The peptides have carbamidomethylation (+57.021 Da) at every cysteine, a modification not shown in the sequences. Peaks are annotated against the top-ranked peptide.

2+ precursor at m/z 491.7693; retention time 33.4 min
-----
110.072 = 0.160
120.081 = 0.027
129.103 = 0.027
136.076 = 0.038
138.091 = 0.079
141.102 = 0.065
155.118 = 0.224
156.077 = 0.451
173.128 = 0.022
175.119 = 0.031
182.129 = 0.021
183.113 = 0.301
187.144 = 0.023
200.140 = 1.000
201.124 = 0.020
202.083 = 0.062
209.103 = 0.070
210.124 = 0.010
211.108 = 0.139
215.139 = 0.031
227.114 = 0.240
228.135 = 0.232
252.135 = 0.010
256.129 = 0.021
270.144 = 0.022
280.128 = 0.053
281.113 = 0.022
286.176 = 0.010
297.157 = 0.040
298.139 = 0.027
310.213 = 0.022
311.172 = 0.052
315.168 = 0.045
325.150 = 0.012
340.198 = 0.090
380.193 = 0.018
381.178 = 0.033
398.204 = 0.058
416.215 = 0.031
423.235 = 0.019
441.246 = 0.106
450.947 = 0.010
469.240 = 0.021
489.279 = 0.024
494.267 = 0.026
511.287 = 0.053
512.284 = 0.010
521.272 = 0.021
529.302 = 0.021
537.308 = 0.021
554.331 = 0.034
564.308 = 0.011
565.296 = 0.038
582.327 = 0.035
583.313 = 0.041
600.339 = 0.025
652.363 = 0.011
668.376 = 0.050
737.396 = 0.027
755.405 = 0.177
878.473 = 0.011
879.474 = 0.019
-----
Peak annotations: y1 = 156.08 | y2 = 227.11 | y3 = 340.20 | y4 = 441.25 | y5 = 554.33 | y6 = 668.38 | y7 = 755.41 | b2 = 228.14 | b3 = 315.17 | y2-H2O = 209.10 | y4-H2O = 423.24 | y7-H2O = 737.40 | b2-H2O = 210.12 | b2-NH3 = 211.11 | b3-H2O = 297.16 | b3-NH3 = 298.14 | a2 = 200.14 | internal-LS-CO = 173.13 | internal-LS-H2O = 183.11 | internal-LT-CO = 187.14 | internal-LS = 201.12 | internal-SN = 202.08 | internal-LT = 215.14 | internal-TLA = 286.18 | internal-SNLT = 416.22 | H immonium = 110.07
Peptide: NLSNLTLAH (0.99)
Modified residues: none | Elemental formula: C42H71N13O14 | Share of listed intensity explained: 73% | Species: Homo sapiens | Residues the ladder does not order: N1-L2

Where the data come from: This one is from Homo sapiens. Fragmentation mode: HCD.